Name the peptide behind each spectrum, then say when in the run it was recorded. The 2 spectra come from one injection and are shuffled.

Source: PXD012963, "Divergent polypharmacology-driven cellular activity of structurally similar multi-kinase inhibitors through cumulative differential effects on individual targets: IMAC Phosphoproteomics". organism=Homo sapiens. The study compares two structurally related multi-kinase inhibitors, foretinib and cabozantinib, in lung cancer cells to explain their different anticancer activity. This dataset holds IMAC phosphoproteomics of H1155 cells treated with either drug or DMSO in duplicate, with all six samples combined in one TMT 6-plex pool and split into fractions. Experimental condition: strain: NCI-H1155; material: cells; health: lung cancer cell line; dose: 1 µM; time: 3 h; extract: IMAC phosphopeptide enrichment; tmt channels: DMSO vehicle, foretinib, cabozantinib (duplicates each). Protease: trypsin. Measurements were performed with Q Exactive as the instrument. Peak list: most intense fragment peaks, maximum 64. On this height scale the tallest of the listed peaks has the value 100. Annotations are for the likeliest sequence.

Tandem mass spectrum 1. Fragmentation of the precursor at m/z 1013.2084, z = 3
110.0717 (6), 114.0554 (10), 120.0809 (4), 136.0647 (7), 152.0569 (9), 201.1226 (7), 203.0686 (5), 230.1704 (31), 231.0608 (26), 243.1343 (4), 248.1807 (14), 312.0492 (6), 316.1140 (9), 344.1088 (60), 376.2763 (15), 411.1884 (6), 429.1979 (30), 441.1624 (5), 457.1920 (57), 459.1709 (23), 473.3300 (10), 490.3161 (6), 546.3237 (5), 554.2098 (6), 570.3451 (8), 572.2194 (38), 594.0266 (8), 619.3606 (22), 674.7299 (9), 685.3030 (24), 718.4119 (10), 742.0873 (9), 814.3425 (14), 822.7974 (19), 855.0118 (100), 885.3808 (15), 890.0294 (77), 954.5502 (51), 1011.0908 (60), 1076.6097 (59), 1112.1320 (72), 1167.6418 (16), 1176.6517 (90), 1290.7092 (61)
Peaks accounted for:
| m/z | ion |
|---|---|
| 376.2763 | y1 +K(+229.16) |
| 490.3161 | y2 +N |
| 619.3606 | y3 +E |
| 546.3237 | y5^2 +K(+229.16)D |
| 855.0118 | y8^2 +PYK(+229.16) |
| 114.0554 | b1 +(+42.01)-A |
| 344.1088 | b3 +DD |
| 457.1920 | b4 +I |
| 572.2194 | b5 +D |
| 685.3030 | b6 +I |
| 814.3425 | b7 +E |
| 885.3808 | b8 +A |
| 554.2098 | b5-H2O |
| 316.1140 | a3 |
| 429.1979 | a4 |
| 459.1709 | int DDID |
| 230.1704 | cleaved tag |
Best hit: (+42.01)-ADDIDIEAMLEAPYK(+229.16)K(+229.16)DENK(+229.16)
Est. probability: 99%
Not ruled out: none
RT (min): 58.8

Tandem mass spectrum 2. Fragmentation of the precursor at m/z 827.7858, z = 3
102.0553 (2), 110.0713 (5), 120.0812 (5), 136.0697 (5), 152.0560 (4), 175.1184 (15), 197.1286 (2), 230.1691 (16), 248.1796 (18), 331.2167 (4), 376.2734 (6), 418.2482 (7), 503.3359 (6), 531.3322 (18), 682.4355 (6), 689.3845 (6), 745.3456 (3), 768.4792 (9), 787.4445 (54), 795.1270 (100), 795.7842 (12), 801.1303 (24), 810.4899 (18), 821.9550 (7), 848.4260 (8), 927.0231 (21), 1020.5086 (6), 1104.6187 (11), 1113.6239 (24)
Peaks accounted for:
| m/z | ion |
|---|---|
| 175.1184 | y1 +R |
| 848.4260 | y7 |
| 1020.5086 | y9 +TA |
| 689.3845 | y10^2 +K(+229.16) |
| 787.4445 | y12^2 +PV |
| 331.2167 | b1 +(+229.16)-T |
| 418.2482 | b2 +S |
| 531.3322 | b3 +L |
| 821.9550 | y13-H3PO4^2 |
| 927.0231 | y15-H3PO4^2 |
| 810.4899 | b6-H3PO4 |
| 682.4355 | b9-H3PO4^2 |
| 768.4792 | b11-H3PO4^2 |
| 503.3359 | a3 |
| 795.1270 | precursor-H3PO4^3 |
| 197.1286 | int PV |
| 120.0812 | immonium F |
| 230.1691 | cleaved tag |
Best hit: (+229.16)-TSLPLS(+79.97)PVK(+229.16)TAPLFSNDR
Est. probability: 99%
Not ruled out: none
RT (min): 50.3